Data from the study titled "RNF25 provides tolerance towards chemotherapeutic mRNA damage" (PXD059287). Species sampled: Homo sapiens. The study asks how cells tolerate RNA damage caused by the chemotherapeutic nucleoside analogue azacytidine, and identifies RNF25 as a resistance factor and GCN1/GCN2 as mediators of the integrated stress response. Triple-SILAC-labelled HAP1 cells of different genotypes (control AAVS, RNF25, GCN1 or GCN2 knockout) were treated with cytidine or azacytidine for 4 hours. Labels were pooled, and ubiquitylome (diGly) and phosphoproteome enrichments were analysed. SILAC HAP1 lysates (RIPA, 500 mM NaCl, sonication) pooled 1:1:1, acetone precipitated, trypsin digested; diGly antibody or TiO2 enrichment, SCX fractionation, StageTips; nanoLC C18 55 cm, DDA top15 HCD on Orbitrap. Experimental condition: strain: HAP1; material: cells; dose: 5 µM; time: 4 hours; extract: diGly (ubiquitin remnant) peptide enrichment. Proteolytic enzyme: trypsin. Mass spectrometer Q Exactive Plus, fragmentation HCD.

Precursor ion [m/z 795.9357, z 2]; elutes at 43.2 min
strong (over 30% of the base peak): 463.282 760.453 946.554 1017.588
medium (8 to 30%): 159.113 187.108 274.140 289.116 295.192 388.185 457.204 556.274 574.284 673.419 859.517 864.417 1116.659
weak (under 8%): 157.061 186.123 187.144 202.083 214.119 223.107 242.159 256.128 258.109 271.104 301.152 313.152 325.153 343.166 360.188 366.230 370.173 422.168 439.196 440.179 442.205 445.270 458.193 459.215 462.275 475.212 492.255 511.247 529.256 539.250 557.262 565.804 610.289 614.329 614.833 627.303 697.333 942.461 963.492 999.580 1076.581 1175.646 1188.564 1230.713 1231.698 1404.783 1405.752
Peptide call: SVSSNVASVSPIPAGSK[Label:2H(4)] [99%]
Mods: a SILAC label on K17
Chemical formula: C67H111[2H]4N19O25
Theoretical neutral mass: 1589.8563 Da
Intensity explained: 78%
Species: Homo sapiens
Observed mass: 1589.857 Da
Order not shown by the fragments: S1-V2, P11-I12, G15-K17
Interpreted peaks: y3 = 295.192 | y4 = 366.230 | y5 = 463.282 | y7 = 673.419 | y8 = 760.453 | y9 = 859.517 | y10 = 946.554 | y11 = 1017.588 | y12 = 1116.659 | y13 = 1230.713 | b2 = 187.108 | b3 = 274.140 | b5 = 475.212 | b6 = 574.284 | y5-18 = 445.270 | y11-18 = 999.580 | b3-18 = 256.128 | b4-18 = 343.166 | b5-18 = 457.204 | b5-17 = 458.193 | b6-18 = 556.274 | b6-17 = 557.262 | b7-18 = 627.303 | a2 = 159.113 | internal NV-28 = 186.123 | internal SN = 202.083 | internal NV = 214.119 | internal SSN-18 = 271.104 | internal SSN = 289.116 | internal SNV = 301.152 | internal PAGS = 313.152 | internal VSSN = 388.185